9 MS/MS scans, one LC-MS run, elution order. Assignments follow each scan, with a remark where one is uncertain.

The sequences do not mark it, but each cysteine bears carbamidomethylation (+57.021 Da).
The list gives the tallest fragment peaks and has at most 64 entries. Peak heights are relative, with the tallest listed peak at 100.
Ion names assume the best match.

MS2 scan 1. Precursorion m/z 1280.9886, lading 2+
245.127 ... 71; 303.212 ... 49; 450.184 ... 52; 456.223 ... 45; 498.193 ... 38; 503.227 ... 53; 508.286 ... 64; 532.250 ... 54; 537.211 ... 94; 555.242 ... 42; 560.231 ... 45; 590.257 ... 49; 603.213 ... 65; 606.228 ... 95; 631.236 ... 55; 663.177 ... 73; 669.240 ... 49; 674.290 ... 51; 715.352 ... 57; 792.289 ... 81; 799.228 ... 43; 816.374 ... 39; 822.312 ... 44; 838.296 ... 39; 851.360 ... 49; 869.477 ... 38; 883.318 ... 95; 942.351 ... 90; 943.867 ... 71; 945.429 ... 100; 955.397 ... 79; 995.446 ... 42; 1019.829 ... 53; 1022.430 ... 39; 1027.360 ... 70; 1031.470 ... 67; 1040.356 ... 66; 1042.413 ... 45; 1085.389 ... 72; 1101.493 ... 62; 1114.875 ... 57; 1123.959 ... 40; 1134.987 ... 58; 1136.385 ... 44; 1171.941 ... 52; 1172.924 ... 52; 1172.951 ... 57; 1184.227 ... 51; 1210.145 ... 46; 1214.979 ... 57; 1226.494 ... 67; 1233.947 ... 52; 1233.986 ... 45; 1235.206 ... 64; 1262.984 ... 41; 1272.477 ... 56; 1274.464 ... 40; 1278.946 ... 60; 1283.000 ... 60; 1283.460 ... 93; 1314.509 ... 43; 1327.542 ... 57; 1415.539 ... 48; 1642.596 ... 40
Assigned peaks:
mz,ion
883.318,b(9)
606.228,b(6)-H2O
537.211,b(5)
955.397,y(8)
1027.360,b(11)
1031.470,y(10)-H3PO4
1272.477,precursor-NH3^2
1171.941,y(24)^2
450.184,b(4)
456.223,y(4)-H3PO4
1042.413,y(9)
Top candidate: AFCASSGSDSGGSSSSSSSSINS[+79.9663]PDR
Confidence: 80%
Other contenders: AFCASSGSDSGGSSSSSSSS[+79.9663]INSPDR [5%]
The doubt is over which residue is modified.

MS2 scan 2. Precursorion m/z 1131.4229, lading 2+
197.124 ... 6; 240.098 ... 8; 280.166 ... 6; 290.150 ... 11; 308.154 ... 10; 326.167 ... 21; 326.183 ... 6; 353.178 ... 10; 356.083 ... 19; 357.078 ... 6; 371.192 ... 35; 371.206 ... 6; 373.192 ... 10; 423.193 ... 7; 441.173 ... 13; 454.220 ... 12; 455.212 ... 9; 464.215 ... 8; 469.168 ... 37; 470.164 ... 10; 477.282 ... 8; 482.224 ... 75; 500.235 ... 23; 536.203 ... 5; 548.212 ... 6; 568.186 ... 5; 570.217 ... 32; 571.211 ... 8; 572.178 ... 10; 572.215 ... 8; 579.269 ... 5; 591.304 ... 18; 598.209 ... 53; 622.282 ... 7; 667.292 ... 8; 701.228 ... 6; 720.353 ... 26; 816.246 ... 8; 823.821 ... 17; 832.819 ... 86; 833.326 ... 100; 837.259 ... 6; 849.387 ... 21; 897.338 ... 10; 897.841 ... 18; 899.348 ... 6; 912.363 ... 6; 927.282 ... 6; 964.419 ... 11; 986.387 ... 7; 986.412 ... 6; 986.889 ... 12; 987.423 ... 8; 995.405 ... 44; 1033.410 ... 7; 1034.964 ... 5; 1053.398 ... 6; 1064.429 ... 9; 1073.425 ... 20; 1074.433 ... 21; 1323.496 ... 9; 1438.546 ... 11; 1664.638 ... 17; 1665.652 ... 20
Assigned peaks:
mz,ion
833.326,y(14)^2 M+1
832.819,y(14)^2
598.209,b(5)
995.405,y(17)-H2O^2
469.168,b(4)
371.192,b(4)-H3PO4
570.217,a(5)
720.353,y(6)
500.235,b(5)-H3PO4
849.387,y(7)
1665.652,y(14) M+1
356.083,b(3)
591.304,y(5)
897.841,y(15)^2 M+1
823.821,y(14)-H2O^2
1664.638,y(14)
441.173,a(4)
1438.546,y(12)
964.419,y(8)
572.178,int(PEDDD)
897.338,y(15)^2
1323.496,y(11)
701.228,int(PEDDDE)
Top candidate: S[+79.9663]STLEPEDDDEDEEDTVTR
Confidence: 50%
Other contenders: SST[+79.9663]LEPEDDDEDEEDTVTR [35%]; SS[+79.9663]TLEPEDDDEDEEDTVTR [15%]
The doubt is over which residue is modified.

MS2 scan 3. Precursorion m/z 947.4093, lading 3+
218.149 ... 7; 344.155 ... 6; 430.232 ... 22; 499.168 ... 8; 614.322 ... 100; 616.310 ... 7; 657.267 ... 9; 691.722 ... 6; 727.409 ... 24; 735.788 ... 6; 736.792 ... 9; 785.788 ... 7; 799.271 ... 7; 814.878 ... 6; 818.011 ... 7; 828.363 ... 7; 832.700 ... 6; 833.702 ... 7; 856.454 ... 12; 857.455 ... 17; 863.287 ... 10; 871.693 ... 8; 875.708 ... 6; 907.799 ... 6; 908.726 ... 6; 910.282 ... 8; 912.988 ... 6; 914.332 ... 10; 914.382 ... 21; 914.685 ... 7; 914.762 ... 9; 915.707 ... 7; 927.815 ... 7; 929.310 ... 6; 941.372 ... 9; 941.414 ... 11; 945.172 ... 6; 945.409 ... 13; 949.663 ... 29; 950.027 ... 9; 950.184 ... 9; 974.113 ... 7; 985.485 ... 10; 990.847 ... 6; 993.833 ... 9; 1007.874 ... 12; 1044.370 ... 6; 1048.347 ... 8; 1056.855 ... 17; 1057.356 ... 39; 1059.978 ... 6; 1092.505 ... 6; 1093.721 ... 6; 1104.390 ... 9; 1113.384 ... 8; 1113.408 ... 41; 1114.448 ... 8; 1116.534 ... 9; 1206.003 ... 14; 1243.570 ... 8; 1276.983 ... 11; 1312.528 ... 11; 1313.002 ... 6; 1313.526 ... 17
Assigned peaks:
mz,ion
430.232,y(4)
1206.003,b(20)^2
941.414,precursor-H2O^3
914.762,precursor-H3PO4^3
657.267,b(6)
218.149,y(2)
1092.505,y(18)^2
Top candidate: IDDPTDS[+79.9663]KPEDWDKPEHIPDPDAK
Confidence: 50%
Other contenders: IDDPT[+79.9663]DSKPEDWDKPEHIPDPDAK [5%]
The doubt is over which residue is modified.

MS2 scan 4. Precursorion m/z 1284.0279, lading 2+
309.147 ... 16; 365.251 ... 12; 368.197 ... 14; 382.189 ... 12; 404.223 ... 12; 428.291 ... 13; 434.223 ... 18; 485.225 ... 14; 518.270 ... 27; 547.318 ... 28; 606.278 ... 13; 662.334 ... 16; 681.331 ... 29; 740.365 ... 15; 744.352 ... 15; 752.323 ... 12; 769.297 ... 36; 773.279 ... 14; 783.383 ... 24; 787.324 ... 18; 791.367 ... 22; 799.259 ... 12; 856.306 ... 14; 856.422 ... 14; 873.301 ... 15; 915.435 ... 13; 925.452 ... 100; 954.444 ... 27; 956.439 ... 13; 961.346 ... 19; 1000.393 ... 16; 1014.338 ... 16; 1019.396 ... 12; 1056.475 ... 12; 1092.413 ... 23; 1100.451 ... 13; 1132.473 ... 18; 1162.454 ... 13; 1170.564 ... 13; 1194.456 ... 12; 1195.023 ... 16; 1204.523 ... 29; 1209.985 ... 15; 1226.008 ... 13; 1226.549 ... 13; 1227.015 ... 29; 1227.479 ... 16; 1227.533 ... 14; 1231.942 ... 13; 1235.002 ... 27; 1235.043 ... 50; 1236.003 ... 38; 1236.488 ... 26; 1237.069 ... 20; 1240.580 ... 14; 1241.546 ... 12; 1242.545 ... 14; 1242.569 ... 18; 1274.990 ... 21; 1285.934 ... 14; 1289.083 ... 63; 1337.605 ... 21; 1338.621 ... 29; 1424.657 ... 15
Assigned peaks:
mz,ion
925.452,y(8)
1235.043,precursor-H3PO4^2
681.331,y(6)
518.270,y(5)
783.383,b(7)-H3PO4
1337.605,y(12)
1132.473,b(10)-H3PO4
1227.479,y(21)^2
1424.657,y(13)
1240.580,y(11)
752.323,b(6)
Top candidate: LKS[+79.9663]VEDEM[+15.9949]DSPGEEPFYTGQGR
Confidence: 85%

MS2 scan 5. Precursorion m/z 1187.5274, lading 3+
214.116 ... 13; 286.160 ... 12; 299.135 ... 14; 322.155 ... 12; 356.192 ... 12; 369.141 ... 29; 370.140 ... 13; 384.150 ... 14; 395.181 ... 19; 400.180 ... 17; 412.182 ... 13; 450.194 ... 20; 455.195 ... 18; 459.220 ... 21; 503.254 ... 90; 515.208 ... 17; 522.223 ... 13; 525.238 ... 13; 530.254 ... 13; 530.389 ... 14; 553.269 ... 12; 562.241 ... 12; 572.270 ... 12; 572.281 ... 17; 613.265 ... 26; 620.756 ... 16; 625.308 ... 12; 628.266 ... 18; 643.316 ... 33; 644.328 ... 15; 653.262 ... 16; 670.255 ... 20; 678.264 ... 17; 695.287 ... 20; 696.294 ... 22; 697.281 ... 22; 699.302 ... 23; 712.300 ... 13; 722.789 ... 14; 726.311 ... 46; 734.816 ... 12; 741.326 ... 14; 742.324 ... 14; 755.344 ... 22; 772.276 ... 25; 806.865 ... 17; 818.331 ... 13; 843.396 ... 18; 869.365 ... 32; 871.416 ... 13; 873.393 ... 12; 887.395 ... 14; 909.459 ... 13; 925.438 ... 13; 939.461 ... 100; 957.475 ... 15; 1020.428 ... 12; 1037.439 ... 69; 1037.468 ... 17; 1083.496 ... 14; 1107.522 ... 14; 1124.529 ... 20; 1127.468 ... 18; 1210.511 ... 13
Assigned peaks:
mz,ion
939.461,y(10)-H3PO4
503.254,y(5)
1037.439,y(10)
643.316,y(7)-H3PO4
869.365,y(8)
613.265,b(5)
1124.529,y(12)-H3PO4
670.255,y(6)
450.194,b(4)
1127.468,b(9)
455.195,int(QYY)
572.281,y(6)-H3PO4
515.208,int(QEQE)
741.326,b(6)
1020.428,y(10)-NH3
Top candidate: ASQYYQEQEQAAAAAAAASTQAQGQPAQAS[+79.9663]PSSGR
Confidence: 90%

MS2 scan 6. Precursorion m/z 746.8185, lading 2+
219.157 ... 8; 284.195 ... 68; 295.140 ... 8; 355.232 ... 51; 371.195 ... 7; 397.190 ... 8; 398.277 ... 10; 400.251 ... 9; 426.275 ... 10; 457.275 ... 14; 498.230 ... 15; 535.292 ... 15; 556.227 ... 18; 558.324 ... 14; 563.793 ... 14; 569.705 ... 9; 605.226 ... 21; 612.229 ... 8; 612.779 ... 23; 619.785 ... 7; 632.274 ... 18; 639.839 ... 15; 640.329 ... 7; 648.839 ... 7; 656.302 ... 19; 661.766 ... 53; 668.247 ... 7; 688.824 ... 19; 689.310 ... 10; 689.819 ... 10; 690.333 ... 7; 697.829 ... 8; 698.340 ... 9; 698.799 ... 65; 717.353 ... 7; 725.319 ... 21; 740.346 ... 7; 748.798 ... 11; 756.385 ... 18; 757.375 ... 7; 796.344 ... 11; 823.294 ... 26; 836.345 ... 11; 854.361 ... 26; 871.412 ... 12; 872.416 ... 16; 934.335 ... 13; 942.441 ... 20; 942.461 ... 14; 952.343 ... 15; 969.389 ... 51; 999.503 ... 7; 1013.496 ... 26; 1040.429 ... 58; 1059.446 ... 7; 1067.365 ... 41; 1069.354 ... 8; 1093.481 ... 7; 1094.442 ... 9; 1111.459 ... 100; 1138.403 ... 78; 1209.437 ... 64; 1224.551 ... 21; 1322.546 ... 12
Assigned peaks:
mz,ion
1111.459,y(11)-H3PO4
1138.403,y(10)
284.195,b(3)
1209.437,y(11)
1040.429,y(10)-H3PO4
661.766,y(12)^2
355.232,b(4)
969.389,y(9)-H3PO4
1067.365,y(9)
854.361,y(8)-H3PO4
823.294,y(7)
612.779,y(12)-H3PO4^2
1224.551,y(12)-H3PO4
605.226,y(11)^2
725.319,y(7)-H3PO4
656.302,y(6)
556.227,y(11)-H3PO4^2
952.343,y(8)
498.230,y(4)
558.324,y(6)-H3PO4
457.275,y(5)-H3PO4
934.335,y(8)-H2O
398.277,a(5)
426.275,b(5)
569.705,y(10)^2
400.251,y(4)-H3PO4
697.829,precursor-H3PO4^2
Top candidate: GILAADES[+79.9663]TGS[+79.9663]IAK
Confidence: 95%

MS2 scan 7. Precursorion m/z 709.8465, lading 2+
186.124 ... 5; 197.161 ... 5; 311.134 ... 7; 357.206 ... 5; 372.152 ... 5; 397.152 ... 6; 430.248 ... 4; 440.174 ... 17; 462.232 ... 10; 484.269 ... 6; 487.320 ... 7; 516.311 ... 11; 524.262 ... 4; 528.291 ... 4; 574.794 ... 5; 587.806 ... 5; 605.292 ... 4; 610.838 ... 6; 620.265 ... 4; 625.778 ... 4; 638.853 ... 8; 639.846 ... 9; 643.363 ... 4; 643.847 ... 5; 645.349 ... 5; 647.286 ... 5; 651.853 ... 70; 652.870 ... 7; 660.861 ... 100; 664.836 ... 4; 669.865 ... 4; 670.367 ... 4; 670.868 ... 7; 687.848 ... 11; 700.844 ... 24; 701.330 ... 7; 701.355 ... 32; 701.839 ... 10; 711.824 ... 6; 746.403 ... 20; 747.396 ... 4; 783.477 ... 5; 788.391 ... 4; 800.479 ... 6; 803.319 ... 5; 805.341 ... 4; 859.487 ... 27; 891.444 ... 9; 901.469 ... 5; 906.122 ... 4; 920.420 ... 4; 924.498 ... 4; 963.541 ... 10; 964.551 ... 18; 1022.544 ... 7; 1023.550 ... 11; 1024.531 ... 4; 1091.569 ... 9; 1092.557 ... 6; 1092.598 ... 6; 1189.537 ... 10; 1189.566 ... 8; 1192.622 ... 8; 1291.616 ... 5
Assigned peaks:
mz,ion
660.861,precursor-H3PO4^2
859.487,y(7)
700.844,precursor-H2O^2
746.403,y(6)
516.311,y(4)
1189.537,y(9)
462.232,b(4)-H3PO4
1091.569,y(9)-H3PO4
1192.622,y(10)-H3PO4
701.330,precursor-NH3^2
1022.544,y(8)
397.152,b(3)
645.349,y(5)
430.248,y(7)^2
Top candidate: KTS[+79.9663]YLTELIDR
Confidence: 95%

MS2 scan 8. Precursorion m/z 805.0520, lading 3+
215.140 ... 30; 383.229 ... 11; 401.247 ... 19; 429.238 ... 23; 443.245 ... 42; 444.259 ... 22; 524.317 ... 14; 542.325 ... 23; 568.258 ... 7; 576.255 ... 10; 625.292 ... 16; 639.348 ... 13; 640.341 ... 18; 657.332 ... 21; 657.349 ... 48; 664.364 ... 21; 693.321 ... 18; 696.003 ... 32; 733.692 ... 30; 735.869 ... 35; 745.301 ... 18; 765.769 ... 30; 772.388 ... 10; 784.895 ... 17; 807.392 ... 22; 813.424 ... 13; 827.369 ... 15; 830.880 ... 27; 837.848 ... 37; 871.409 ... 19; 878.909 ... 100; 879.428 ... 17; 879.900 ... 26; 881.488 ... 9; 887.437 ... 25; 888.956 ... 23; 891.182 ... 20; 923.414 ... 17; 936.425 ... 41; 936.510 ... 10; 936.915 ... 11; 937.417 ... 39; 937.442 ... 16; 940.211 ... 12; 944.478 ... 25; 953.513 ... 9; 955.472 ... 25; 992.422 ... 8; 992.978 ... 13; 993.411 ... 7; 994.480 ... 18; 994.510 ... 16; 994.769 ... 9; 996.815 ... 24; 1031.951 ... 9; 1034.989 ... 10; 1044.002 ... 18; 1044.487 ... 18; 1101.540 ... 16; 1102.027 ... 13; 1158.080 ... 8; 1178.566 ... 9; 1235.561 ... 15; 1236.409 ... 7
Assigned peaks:
mz,ion
878.909,y(15)^2
657.349,b(6)
936.425,y(16)^2
937.417,y(7)-NH3
696.003,y(18)^3
733.692,y(19)^3
887.437,y(16)-H3PO4^2
542.325,b(5)
429.238,b(4)
994.510,y(18)-H3PO4^2
524.317,b(5)-H2O
639.348,b(6)-H2O
992.978,y(17)^2
772.388,precursor-H3PO4^3
1034.989,y(18)-NH3^2
1178.566,b(11)
Top candidate: VDLTLDPDTAHPALMLS[+79.9663]PDRR
Confidence: 80%
Other contenders: VDLTLDPDT[+79.9663]AHPALMLSPDRR [5%]
The doubt is over which residue is modified.

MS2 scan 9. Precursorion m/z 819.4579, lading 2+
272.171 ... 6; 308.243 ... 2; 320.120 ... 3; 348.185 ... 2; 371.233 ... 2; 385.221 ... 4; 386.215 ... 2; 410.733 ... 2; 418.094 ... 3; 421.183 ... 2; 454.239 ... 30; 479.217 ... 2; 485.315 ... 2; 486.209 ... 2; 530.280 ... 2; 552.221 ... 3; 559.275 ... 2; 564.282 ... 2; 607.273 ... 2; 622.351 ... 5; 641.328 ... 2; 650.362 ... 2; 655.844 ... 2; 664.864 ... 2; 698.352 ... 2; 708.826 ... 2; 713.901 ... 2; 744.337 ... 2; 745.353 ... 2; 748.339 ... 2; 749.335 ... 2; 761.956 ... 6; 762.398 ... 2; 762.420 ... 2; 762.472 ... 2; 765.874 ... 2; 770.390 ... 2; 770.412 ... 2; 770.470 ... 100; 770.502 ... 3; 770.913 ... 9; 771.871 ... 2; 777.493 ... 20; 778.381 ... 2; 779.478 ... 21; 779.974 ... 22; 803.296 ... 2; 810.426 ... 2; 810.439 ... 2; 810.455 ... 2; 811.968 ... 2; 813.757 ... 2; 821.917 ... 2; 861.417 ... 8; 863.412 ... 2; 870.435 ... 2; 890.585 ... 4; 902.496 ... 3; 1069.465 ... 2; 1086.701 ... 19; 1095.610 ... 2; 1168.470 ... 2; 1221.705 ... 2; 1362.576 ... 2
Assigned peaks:
mz,ion
770.470,precursor-H3PO4^2
454.239,b(4)-H3PO4
777.493,y(7)
1086.701,y(10)
861.417,b(7)
272.171,y(2)
385.221,b(3)
890.585,y(8)
552.221,b(4)
810.455,precursor-H2O^2
650.362,b(6)-H3PO4
748.339,b(6)
371.233,y(3)
Top candidate: RVES[+79.9663]PVLPPVLVPR
Confidence: 90%

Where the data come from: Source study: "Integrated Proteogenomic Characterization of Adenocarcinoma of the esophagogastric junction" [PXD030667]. Sample from Homo sapiens. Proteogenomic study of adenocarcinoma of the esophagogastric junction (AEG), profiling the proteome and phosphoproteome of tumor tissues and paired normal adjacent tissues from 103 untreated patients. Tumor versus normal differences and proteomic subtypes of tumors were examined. Proteolysis: trypsin. Measured on autoflex.